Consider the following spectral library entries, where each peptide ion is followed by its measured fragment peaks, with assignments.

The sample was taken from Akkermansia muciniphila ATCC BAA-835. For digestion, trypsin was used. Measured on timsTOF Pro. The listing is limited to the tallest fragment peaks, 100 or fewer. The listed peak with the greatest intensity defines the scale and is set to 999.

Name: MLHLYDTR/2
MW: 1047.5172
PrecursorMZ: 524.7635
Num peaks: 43
217.139 32 a2
218.139 17
223.155 100 int(LH-CO)
246.136 12
251.150 78 int(LH)
258.153 10 y2-H2O
259.138 18 y2-NH3
259.145 17
276.167 440 y2
319.160 20
333.160 10
364.233 11 int(LHL)
374.165 23 y3-NH3
374.812 12
382.188 335 b3
383.178 12
391.192 80 y3
392.226 32
414.213 28 int(HLY)
457.254 16
492.246 22
495.272 98 b4
507.246 18
516.750 16
529.236 205 int(HLYD)
537.225 47 y4-NH3
548.242 11
554.227 11
554.253 424 y4
612.275 11
630.282 16
642.318 36
648.289 17
658.340 27 b5
667.311 45
667.338 771 y5
773.333 13
773.360 124 b6
786.376 27 y6-H2O
804.399 999 y6
917.482 180 y7
933.537 33
1048.521 737 precursor
Confidence: very strong

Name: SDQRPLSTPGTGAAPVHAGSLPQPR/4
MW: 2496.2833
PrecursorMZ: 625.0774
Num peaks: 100
223.148 25
232.600 23
256.132 35
257.125 37
265.123 51
265.131 41
285.166 31 int(QR)
326.675 20
329.186 35
330.181 21
335.694 34
356.183 48
383.692 57 b7-H2O++
399.709 22
427.226 46
429.225 50
434.219 39 b8-H2O++
437.216 22
438.213 22
449.726 21
453.243 22 y14+++
455.226 72 int(PGTGAA)
470.202 24 b4-NH3
476.262 30
487.228 28 b4
491.751 26 b9++
497.278 261 y4
502.251 23
526.279 22
531.293 28 y10++
537.313 26
538.999 23
552.276 21
554.286 34
558.792 27
564.323 65
570.647 22
575.286 22
584.275 21 b5
603.244 23
604.317 27
605.334 24
605.563 24
609.572 23
610.063 61
610.364 73 y5
633.329 49
652.339 35
655.386 27
664.840 22
665.370 30
669.362 77 a6
683.381 76
691.334 32
697.358 141 b6
697.397 43 y6
720.885 75 y15-H2O++
729.886 181 y15++
731.392 50
748.387 28
754.419 312 y7
756.399 46
759.753 35
760.405 35
766.375 111 b7-H2O
770.389 28
771.399 54
783.391 155
788.407 75
806.877 28
825.455 307 y8
841.410 56
843.416 36
849.431 22
857.442 136 y18++
858.418 21
867.397 38
867.429 88 b8-H2O
885.439 561 b8
954.496 30
961.511 232
1039.526 55 b10
1070.566 51
1077.557 109
1158.637 425 y11
1162.655 70
1183.574 24
1229.670 139 y12
1300.703 124 y13
1357.732 392 y14
1458.770 207 y15
1497.784 117 y16-H2O
1515.799 385 y16
1594.846 555 y17-H2O
1612.851 999 y17
2366.225 49
2444.244 124
2460.239 132
2480.266 78
2494.368 41
Confidence: very strong